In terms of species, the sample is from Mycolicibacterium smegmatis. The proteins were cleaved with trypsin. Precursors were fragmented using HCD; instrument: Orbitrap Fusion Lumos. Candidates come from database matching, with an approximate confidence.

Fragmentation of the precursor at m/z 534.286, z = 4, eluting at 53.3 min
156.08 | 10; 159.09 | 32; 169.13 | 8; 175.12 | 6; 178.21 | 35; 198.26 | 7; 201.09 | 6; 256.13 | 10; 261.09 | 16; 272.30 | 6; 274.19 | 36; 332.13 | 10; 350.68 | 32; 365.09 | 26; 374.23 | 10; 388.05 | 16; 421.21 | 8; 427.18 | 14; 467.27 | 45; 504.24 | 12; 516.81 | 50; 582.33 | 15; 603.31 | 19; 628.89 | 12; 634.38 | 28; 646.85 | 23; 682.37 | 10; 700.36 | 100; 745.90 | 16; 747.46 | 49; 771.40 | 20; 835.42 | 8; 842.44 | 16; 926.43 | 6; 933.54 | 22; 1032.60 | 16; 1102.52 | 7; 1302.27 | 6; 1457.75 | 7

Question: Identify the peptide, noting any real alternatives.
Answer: RHGVALLWVMEAAPVDDVR, 0.99

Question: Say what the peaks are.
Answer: imm. W = 159.09; y1 = 175.12; internal EA = 201.09; internal ME = 261.09; y2 = 274.19; internal MEA = 332.13; y6²⁺ = 350.68; b7²⁺ = 374.23; internal PVDD = 427.18; b8²⁺ = 467.27; y4 = 504.24; b9²⁺ = 516.81; b10²⁺ = 582.33; y5 = 603.31; b6 = 634.38; b11²⁺ = 646.85; b12²⁺ = 682.37; y6 = 700.36; b7 = 747.46; y7 = 771.40; y8 = 842.44; b8 = 933.54; b9 = 1032.60; y10 = 1102.52

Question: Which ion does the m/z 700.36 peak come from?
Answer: The ion y6 accounts for m/z 700.36: the last 6 residues (PVDDVR), charge 1+.